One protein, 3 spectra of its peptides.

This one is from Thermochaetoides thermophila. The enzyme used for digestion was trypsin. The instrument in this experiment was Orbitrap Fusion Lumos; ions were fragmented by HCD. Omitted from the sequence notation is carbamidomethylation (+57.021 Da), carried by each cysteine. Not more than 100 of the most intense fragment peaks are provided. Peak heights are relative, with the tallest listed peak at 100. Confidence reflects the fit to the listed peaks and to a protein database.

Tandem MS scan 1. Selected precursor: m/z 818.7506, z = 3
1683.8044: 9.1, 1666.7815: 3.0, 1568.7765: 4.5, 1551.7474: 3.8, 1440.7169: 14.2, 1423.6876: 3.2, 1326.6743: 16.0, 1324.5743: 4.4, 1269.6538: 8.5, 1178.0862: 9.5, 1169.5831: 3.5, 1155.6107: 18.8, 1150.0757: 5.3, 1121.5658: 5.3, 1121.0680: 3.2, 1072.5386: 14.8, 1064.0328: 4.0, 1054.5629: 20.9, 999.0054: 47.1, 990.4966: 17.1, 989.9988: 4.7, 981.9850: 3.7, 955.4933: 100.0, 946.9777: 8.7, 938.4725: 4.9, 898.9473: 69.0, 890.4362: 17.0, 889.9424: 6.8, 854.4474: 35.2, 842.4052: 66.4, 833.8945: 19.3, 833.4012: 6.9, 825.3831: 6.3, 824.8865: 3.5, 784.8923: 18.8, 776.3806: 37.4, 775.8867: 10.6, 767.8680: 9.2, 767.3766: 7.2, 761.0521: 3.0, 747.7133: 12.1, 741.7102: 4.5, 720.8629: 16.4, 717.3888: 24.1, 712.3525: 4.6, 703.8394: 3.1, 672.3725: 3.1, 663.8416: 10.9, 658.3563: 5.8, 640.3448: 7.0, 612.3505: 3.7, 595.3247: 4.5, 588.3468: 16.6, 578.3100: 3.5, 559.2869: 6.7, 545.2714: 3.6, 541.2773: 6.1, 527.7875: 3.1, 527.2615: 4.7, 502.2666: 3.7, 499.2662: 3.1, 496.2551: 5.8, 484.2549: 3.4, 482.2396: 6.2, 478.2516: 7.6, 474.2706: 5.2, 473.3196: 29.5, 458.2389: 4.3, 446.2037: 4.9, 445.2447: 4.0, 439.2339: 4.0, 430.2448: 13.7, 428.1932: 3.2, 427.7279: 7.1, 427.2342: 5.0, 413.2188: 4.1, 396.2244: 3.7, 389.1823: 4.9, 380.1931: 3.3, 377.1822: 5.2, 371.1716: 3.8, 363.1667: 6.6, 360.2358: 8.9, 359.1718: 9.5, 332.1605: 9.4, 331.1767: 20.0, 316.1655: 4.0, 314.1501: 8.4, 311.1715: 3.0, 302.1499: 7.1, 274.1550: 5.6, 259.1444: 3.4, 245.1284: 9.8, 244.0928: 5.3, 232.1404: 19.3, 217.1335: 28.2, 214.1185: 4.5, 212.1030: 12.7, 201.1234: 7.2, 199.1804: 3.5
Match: VGGPFSLIDQNGNTVTHEDLKGR (prob. 99%)
Assigned peaks:
232.1404: y2 +GR
360.2358: y3 +K
473.3196: y4 +L
588.3468: y5 +D
717.3888: y6 +E
854.4474: y7 +H
427.7279: y7^2
955.4933: y8 +T
478.2516: y8^2
1054.5629: y9 +V
527.7875: y9^2
1155.6107: y10 +T
578.3100: y10^2
1269.6538: y11 +N
1326.6743: y12 +G
663.8416: y12^2
1440.7169: y13 +N
720.8629: y13^2
1568.7765: y14 +Q
784.8923: y14^2
1683.8044: y15 +D
842.4052: y15^2
898.9473: y16^2 +I
999.0054: y18^2 +SL
1072.5386: y19^2 +F
1121.0680: y20^2 +P
747.7133: y20^3
1178.0862: y22^2 +GG
214.1185: b3 +VGG
311.1715: b4 +P
458.2389: b5 +F
545.2714: b6 +S
658.3563: b7 +L
938.4725: y8-NH3
1423.6876: y13-NH3
712.3525: y13-NH3^2
1551.7474: y14-NH3
775.8867: y14-H2O^2
776.3806: y14-NH3^2
1666.7815: y15-NH3
833.4012: y15-H2O^2
833.8945: y15-NH3^2
889.9424: y16-H2O^2
890.4362: y16-NH3^2
946.9777: y17-NH3^2
989.9988: y18-H2O^2
990.4966: y18-NH3^2
1064.0328: y19-NH3^2
1169.5831: y22-NH3^2
527.2615: b6-H2O
640.3448: b7-H2O
430.2448: a5
201.1234: internal SL
212.1030: internal GGP
217.1335: internal PF-CO
244.0928: internal DQ
245.1284: internal PF
302.1499: internal GPF
314.1501: internal PFS-H2O
332.1605: internal PFS
359.1718: internal GGPF
389.1823: internal GPFS
445.2447: internal PFSL
1121.5658: y20^2 13C

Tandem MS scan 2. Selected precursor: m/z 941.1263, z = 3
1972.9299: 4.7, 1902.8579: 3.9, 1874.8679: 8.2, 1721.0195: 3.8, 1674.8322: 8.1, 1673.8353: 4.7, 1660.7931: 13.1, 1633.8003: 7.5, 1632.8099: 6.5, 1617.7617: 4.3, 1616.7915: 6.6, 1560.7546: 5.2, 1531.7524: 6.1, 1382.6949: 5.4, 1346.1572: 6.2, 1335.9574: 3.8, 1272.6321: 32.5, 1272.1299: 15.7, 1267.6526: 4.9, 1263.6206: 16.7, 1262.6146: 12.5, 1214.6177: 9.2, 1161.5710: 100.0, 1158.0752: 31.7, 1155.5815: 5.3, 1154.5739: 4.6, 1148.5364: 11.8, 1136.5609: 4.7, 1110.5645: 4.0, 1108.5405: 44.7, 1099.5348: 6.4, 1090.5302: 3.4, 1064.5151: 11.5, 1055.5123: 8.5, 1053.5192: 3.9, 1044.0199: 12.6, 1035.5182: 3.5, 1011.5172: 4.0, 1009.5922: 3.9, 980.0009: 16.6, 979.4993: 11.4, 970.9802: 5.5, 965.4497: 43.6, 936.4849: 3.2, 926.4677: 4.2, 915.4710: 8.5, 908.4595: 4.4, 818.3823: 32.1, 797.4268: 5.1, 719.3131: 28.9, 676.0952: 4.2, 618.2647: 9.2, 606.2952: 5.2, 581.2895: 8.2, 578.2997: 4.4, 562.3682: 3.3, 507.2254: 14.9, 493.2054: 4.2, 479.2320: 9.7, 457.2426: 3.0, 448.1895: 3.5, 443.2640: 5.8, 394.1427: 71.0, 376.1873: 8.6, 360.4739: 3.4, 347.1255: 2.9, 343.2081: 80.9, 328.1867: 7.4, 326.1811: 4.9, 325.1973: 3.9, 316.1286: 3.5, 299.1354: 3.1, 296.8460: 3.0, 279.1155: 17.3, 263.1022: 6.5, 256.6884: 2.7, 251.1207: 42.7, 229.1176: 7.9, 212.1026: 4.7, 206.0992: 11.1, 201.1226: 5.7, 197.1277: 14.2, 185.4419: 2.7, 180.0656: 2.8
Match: MFDLVEEQRPNSLTPVFVTCDPAR (prob. 99%)
Assigned peaks:
343.2081: y3 +PAR
618.2647: y5 +CD
719.3131: y6 +T
818.3823: y7 +V
965.4497: y8 +F
1064.5151: y9 +V
1161.5710: y10 +P
581.2895: y10^2
1262.6146: y11 +T
1673.8353: y15
915.4710: y16^2 +R
979.4993: y17^2 +Q
1044.0199: y18^2 +E
1108.5405: y19^2 +E
1158.0752: y20^2 +V
1214.6177: y21^2 +L
1272.1299: y22^2 +D
279.1155: b2 +MF
394.1427: b3 +D
507.2254: b4 +L
606.2952: b5 +V
1148.5364: b9
1660.7931: b14
325.1973: y3-H2O
326.1811: y3-NH3
970.9802: y17-NH3^2
1099.5348: y19-H2O^2
1263.6206: y22-NH3^2
251.1207: a2
479.2320: a4
578.2997: a5
1632.8099: a14
197.1277: internal PV
201.1226: internal SL
212.1026: internal PN
229.1176: internal DL
263.1022: internal FD
299.1354: internal PNS
328.1867: internal DLV
376.1873: internal FDL
443.2640: internal PVFV
980.0009: y17^2 13C
1272.6321: y22^2 13C
1633.8003: a14 13C
1674.8322: y15 13C

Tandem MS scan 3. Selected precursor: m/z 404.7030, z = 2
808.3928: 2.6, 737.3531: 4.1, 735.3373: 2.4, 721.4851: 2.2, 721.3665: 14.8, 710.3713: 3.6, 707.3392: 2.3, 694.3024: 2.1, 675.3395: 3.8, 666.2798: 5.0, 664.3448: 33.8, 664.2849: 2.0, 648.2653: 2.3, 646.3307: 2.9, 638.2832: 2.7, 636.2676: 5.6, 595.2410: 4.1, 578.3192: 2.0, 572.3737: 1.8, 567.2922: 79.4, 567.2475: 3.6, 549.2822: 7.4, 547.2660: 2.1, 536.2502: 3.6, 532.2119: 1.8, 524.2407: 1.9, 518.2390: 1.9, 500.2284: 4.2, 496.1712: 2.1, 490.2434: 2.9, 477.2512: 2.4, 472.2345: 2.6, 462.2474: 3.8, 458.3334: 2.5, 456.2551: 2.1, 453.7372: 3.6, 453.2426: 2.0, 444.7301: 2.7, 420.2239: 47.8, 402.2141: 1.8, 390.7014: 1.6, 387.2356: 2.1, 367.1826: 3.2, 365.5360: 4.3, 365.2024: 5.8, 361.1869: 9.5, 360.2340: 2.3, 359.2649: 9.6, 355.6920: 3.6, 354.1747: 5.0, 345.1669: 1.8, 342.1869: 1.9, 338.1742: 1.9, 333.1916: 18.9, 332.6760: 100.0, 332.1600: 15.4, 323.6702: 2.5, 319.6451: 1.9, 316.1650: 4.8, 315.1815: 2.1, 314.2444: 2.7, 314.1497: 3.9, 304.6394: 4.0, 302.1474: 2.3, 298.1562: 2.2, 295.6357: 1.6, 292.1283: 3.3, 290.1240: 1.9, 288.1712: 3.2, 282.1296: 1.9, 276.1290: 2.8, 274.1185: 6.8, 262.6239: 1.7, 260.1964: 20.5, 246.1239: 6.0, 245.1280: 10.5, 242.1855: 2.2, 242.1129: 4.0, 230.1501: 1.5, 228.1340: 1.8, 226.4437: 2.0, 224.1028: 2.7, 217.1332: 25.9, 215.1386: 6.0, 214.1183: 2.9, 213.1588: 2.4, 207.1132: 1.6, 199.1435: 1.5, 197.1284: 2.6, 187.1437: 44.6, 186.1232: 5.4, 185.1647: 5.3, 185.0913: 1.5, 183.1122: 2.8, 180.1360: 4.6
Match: SGPFSWK (prob. 99%)
Assigned peaks:
333.1916: y2 +WK
420.2239: y3 +S
567.2922: y4 +F
664.3448: y5 +P
332.6760: y5^2
721.3665: y6 +G
361.1869: y6^2
242.1129: b3 +SGP
315.1815: y2-H2O
316.1650: y2-NH3
402.2141: y3-H2O
549.2822: y4-H2O
646.3307: y5-H2O
323.6702: y5-H2O^2
224.1028: b3-H2O
214.1183: a3
808.3928: precursor
217.1332: internal PF-CO
245.1280: internal PF
246.1239: internal SW-CO
274.1185: internal SW
302.1474: internal GPF
314.1497: internal PFS-H2O
332.1600: internal PFS
518.2390: internal PFSW

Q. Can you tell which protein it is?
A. Cytochrome c oxidase-like protein (CTHT_0014210, G0S1N2, Chaetomium thermophilum).

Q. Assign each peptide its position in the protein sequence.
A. SGPFSWK (72-78), VGGPFSLIDQNGNTVTHEDLKGR (118-140), MFDLVEEQRPNSLTPVFVTCDPAR (165-188).

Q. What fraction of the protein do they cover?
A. Coverage by residue: 54 of 286 (19%).